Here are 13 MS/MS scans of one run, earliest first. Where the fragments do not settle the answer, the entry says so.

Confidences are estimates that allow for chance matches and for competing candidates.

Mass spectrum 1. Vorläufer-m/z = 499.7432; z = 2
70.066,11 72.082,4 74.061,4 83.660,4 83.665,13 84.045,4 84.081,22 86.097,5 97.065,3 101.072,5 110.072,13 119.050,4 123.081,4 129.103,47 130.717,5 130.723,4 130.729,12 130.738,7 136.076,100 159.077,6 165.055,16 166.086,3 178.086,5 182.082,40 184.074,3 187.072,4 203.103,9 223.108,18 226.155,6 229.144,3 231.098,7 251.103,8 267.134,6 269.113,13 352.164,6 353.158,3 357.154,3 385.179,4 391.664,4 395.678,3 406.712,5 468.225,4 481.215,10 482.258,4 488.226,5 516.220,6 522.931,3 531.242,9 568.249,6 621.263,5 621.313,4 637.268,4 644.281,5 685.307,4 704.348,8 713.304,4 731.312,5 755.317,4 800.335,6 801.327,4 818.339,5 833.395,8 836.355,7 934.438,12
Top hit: GEKDSSKTF - 0.85
Precursor mass error: +0.2 ppm | Intensity explained: 11% | Bond coverage: 4 of 8 | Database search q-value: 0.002 | Stretches of unproven order: G1-E2, K3-S5, S6-K7
Fragment ions: {"84.081": "Imm-K-NH3", "833.395": "b_8", "267.134": "y_2", "159.077": "a_2", "406.712": "y_7²⁺", "84.045": "Imm-E-H2O", "74.061": "Imm-T", "482.258": "y_4", "187.072": "b_2", "166.086": "y_1"}

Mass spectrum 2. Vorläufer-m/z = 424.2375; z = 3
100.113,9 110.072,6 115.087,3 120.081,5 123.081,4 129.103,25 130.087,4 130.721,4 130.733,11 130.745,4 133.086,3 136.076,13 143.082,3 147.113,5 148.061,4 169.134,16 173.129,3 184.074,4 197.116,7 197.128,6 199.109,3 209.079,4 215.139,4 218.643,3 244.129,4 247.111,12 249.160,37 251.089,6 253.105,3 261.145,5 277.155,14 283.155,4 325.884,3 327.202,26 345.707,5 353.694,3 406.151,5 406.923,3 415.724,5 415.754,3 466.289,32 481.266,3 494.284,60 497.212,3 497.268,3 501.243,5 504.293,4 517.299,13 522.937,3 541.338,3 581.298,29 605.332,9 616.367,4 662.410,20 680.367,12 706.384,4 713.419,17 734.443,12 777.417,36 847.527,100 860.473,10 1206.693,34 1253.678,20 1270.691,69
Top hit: SRIHPVSTM(ox)VK - 0.99
Precursor mass error: +3.4 ppm | Intensity explained: 41% | Bond coverage: 4 of 10 | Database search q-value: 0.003 | Stretches of unproven order: S1-H4, S7-V10
Fragment ions: {"1270.691": "precursor", "494.284": "b_4", "777.417": "y_7", "466.289": "a_4", "581.298": "y_5", "129.103": "y_1-H2O", "713.419": "y_7-CH4SO", "517.299": "y_5-CH4SO", "680.367": "y_6", "860.473": "b_8-H2O", "110.072": "Imm-H", "345.707": "b_6²⁺", "147.113": "y_1", "616.367": "y_6-CH4SO", "130.087": "y_1-NH3"}

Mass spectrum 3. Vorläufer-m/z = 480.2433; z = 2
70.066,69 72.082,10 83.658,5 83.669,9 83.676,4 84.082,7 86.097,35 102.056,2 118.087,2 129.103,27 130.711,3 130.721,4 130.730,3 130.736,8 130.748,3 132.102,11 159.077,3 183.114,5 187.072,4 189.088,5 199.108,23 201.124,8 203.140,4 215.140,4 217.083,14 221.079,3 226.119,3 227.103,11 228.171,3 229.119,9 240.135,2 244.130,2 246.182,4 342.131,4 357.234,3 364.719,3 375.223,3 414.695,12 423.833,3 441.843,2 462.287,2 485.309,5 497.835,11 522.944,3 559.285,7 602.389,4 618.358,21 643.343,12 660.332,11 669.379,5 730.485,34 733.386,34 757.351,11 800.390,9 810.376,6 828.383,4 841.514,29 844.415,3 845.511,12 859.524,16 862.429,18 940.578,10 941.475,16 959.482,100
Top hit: PEDARTSAL - 0.45; else PEDTGTRAL - 0.35
More than one peptide fits the precursor and some of the fragments.
Fragment ions (best match): {"959.482": "precursor", "70.066": "Imm-P", "86.097": "Imm-L/I", "733.386": "y_7", "199.108": "a_2", "618.358": "y_6", "862.429": "y_8", "414.695": "b_8²⁺", "132.102": "y_1", "227.103": "b_2", "757.351": "b_7", "800.390": "a_8", "810.376": "b_8-H2O", "342.131": "b_3", "828.383": "b_8", "203.140": "y_2", "844.415": "y_8-H2O", "102.056": "Imm-E"}

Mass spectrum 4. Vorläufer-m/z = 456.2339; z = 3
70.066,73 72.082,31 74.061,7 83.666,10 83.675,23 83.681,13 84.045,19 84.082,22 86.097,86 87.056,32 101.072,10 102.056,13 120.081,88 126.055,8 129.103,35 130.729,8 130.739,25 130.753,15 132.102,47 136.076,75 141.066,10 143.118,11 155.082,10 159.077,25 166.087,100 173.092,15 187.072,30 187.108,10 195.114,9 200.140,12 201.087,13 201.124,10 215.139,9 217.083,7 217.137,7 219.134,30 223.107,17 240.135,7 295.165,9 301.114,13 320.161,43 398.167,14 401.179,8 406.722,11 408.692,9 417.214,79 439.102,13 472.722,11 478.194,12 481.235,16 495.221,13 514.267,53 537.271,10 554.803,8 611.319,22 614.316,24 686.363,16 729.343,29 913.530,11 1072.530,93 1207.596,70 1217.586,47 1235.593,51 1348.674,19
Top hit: RRWDDSQKYL - 0.99
Precursor mass error: +0.7 ppm | Intensity explained: 36% | Bond coverage: 6 of 9 | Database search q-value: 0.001 | Stretches of unproven order: R1-D4
Fragment ions: {"1072.530": "b_8", "86.097": "Imm-L/I", "136.076": "Imm-Y", "1207.596": "a_9", "1235.593": "b_9", "1217.586": "b_9-H2O", "132.102": "y_1", "729.343": "b_5", "614.316": "b_4", "84.082": "Imm-K-NH3", "84.045": "Imm-Q-NH3", "472.722": "b_7²⁺", "101.072": "Imm-Q", "408.692": "b_6²⁺", "295.165": "y_2"}

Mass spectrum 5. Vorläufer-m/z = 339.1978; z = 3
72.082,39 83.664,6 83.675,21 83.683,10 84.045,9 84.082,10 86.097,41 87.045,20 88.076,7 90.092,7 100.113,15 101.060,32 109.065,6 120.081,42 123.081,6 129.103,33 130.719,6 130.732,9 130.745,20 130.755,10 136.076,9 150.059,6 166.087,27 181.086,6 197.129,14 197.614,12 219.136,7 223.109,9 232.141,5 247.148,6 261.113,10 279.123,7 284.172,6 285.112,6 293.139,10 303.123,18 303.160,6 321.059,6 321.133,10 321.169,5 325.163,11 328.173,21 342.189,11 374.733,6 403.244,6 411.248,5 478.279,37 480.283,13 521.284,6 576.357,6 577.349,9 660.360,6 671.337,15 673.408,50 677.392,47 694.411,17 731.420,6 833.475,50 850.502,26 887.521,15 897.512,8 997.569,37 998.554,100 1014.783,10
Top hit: QRGPVRVGF - 0.99
Precursor mass error: -0.7 ppm | Intensity explained: 34% | Bond coverage: 8 of 8 | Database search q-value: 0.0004 | Stretches of unproven order: none
Fragment ions: {"833.475": "b_8-NH3", "677.392": "b_6-NH3", "120.081": "Imm-F", "72.082": "Imm-V", "478.279": "y_4", "166.087": "y_1", "850.502": "b_8", "694.411": "b_6", "887.521": "y_8", "325.163": "b_3-NH3", "342.189": "b_3", "84.045": "Imm-Q-NH3", "577.349": "y_5", "223.109": "y_2", "521.284": "b_5-NH3", "731.420": "y_7"}

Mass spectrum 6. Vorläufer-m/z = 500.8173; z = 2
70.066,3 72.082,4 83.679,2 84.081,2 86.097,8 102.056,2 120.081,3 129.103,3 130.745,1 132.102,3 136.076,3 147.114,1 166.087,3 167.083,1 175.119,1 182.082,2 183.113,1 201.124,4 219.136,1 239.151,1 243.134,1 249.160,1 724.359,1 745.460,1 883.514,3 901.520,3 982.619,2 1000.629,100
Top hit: VRVSIAISR - 0.90
Precursor mass error: +1.1 ppm | Intensity explained: 71% | Bond coverage: 2 of 8 | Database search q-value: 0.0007 | Stretches of unproven order: V1-R2, V3-S8
Fragment ions: {"1000.629": "precursor", "86.097": "Imm-L/I", "72.082": "Imm-V", "745.460": "y_7", "175.119": "y_1", "239.151": "b_2-NH3"}

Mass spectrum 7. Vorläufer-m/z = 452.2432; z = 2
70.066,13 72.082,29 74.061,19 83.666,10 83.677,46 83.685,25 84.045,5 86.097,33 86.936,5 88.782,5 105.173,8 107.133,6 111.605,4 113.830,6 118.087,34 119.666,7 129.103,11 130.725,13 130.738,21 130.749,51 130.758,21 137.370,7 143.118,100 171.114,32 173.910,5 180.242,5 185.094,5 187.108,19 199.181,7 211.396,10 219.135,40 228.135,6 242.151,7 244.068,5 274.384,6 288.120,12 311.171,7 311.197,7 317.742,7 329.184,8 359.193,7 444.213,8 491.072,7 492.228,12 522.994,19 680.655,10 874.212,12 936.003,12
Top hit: no peptide assigned

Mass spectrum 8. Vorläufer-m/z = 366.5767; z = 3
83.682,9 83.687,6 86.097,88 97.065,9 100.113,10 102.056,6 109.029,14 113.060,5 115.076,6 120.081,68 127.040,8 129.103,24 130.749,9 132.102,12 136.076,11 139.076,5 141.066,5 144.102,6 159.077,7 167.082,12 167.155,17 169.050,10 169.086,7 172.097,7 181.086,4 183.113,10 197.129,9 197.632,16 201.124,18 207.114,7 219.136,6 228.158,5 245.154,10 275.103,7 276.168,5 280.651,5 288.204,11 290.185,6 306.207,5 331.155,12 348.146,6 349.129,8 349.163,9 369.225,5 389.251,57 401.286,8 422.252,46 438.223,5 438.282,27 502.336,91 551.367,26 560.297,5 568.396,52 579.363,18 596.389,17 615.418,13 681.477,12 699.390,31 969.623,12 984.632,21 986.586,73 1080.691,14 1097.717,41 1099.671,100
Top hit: KRTPLLTRL - 0.99
Precursor mass error: +0.2 ppm | Intensity explained: 35% | Bond coverage: 6 of 8 | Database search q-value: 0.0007 | Stretches of unproven order: R2-P4
Fragment ions: {"502.336": "y_4", "86.097": "Imm-L/I", "389.251": "y_3", "568.396": "a_5", "1097.717": "precursor", "579.363": "b_5-NH3", "596.389": "b_5", "615.418": "y_5", "969.623": "y_8", "132.102": "y_1", "288.204": "y_2", "290.185": "b_5-NH3²⁺", "369.225": "b_3-NH3"}

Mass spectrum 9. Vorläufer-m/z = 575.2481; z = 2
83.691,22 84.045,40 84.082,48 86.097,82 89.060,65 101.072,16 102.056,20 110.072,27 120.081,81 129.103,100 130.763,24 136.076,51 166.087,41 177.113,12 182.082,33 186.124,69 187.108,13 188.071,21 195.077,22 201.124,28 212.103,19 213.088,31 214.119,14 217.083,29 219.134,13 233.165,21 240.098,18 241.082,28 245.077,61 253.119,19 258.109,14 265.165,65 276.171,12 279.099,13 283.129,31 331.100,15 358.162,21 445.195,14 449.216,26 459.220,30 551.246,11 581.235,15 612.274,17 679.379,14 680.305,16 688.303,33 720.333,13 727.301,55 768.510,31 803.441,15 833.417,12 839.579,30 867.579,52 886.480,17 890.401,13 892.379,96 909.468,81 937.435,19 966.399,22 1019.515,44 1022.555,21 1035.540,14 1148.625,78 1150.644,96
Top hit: QEPDVHYDF - 0.99
Precursor mass error: +3.6 ppm | Intensity explained: 29% | Bond coverage: 4 of 8 | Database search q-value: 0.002 | Stretches of unproven order: Q1-E2, P3-D4, H6-D8
Fragment ions: {"892.379": "y_7", "120.081": "Imm-F", "727.301": "int PDVHYD", "136.076": "Imm-Y", "166.087": "y_1", "84.045": "Imm-E-H2O", "688.303": "b_6-H2O", "241.082": "b_2-NH3", "110.072": "Imm-H", "449.216": "int PDVH", "966.399": "b_8-H2O", "102.056": "Imm-E", "240.098": "b_2-H2O", "612.274": "int PDVHY", "101.072": "a_1", "680.305": "y_5", "581.235": "y_4", "258.109": "b_2", "551.246": "b_5-H2O"}

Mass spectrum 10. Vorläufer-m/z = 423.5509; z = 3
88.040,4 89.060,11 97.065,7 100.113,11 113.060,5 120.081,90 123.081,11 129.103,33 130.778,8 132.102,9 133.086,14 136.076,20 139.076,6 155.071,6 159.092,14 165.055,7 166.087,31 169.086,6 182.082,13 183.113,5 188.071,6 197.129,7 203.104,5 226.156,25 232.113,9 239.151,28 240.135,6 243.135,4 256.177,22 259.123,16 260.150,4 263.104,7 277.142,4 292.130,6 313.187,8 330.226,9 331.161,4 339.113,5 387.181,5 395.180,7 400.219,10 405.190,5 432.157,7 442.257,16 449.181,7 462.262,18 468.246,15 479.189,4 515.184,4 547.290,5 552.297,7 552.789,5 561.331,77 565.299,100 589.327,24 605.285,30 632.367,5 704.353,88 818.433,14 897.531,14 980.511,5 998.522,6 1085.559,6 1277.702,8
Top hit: VRWFDPKSSF - 0.99
Precursor mass error: -3.2 ppm | Intensity explained: 63% | Bond coverage: 6 of 9 | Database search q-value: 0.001 | Stretches of unproven order: V1-R2, K7-S9
Fragment ions: {"565.299": "y_5", "120.081": "Imm-F", "704.353": "b_5", "561.331": "a_4", "166.087": "y_1", "605.285": "int RWFD", "239.151": "b_2-NH3", "226.156": "int PK", "589.327": "b_4", "256.177": "b_2", "442.257": "b_3", "468.246": "y_4", "159.092": "Imm-W", "400.219": "int PKSS", "313.187": "int PKS", "263.104": "int FD", "449.181": "int WFD", "998.522": "b_8-H2O", "1085.559": "b_9-H2O", "547.290": "y_5-H2O", "88.040": "Imm-D"}

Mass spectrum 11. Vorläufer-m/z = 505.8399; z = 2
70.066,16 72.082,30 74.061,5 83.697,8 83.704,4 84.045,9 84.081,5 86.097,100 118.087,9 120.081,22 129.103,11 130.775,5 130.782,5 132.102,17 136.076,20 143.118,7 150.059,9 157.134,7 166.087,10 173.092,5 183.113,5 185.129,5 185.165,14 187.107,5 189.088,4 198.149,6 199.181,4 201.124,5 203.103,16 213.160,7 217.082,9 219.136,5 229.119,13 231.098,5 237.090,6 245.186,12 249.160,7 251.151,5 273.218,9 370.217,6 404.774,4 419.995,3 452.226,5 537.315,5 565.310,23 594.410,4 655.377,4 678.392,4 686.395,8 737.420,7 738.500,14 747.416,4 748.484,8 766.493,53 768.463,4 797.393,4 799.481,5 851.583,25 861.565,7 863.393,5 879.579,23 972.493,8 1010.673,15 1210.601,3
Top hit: KRVPLTALL - 0.85
Precursor mass error: +0.4 ppm | Intensity explained: 48% | Bond coverage: 3 of 8 | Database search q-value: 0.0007 | Stretches of unproven order: K1-L5, T6-A7
Fragment ions: {"86.097": "Imm-L/I", "766.493": "b_7", "72.082": "Imm-V", "851.583": "a_8", "879.579": "b_8", "132.102": "y_1", "70.066": "Imm-P", "1010.673": "precursor", "738.500": "a_7", "245.186": "y_2", "748.484": "b_7-H2O", "861.565": "b_8-H2O", "74.061": "Imm-T", "84.081": "Imm-K-NH3", "594.410": "b_5"}

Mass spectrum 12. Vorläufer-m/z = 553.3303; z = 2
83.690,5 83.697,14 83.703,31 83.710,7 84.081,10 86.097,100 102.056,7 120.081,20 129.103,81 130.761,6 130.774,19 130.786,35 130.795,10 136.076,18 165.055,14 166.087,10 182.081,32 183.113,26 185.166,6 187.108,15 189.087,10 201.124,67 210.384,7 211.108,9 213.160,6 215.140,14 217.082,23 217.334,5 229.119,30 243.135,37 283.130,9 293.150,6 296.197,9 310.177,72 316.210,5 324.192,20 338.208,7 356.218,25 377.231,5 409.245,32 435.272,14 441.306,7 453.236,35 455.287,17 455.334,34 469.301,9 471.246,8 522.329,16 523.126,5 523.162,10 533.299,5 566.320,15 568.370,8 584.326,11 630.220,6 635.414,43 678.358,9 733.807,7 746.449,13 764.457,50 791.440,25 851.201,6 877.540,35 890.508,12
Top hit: EVIELIVKY - 0.99
Precursor mass error: +2.7 ppm | Intensity explained: 59% | Bond coverage: 7 of 8 | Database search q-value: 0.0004 | Stretches of unproven order: E1-V2
Fragment ions: {"86.097": "Imm-L/I", "310.177": "y_2", "201.124": "a_2", "764.457": "y_6", "635.414": "y_5", "243.135": "int IE", "453.236": "b_4-H2O", "877.540": "y_7", "409.245": "y_3", "182.081": "y_1", "229.119": "b_2", "356.218": "int IEL", "324.192": "b_3-H2O", "136.076": "Imm-Y", "455.287": "int VIEL", "522.329": "y_4", "566.320": "b_5-H2O", "215.140": "int IE-CO", "746.449": "y_6-H2O", "584.326": "b_5", "84.081": "Imm-K-NH3", "469.301": "int IELI", "211.108": "b_2-H2O", "471.246": "b_4", "338.208": "int IEL-H2O", "102.056": "a_1", "213.160": "int VI", "185.166": "int VI-CO", "293.150": "y_2-NH3"}
Probable second peptide in the scan: SEVLQDLRF/2 at m/z 553.80, with y_1 166.087, b_2 217.082, y_3 435.272, y_5 678.358, y_6 791.440, y_7 890.508

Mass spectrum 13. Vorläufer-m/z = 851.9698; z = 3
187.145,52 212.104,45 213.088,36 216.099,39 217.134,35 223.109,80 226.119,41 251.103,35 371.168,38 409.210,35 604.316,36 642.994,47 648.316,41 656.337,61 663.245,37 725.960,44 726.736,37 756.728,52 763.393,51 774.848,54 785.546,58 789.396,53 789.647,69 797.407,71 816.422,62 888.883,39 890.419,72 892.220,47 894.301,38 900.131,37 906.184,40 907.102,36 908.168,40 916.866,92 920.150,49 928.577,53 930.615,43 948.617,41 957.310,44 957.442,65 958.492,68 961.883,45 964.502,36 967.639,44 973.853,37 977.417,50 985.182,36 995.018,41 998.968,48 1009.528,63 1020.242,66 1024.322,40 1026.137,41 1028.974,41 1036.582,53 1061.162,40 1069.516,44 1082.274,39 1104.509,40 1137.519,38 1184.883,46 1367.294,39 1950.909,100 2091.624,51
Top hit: unassigned

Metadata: Sampled organism(s): Homo sapiens. About 98 million thawed leukemic blasts were snap-frozen. MHC class I peptides were immunopurified and analysed by label-free LC-MS/MS on a Q Exactive HF, mostly in two technical replicates per sample. Sample details: material: xenograft tumor from NSG mouse; clinical group: acute myeloid leukemia; extract: MHC class I peptides. Data were acquired on peptides that had not been treated with a protease. The experiment used Q Exactive HF as its mass spectrometer.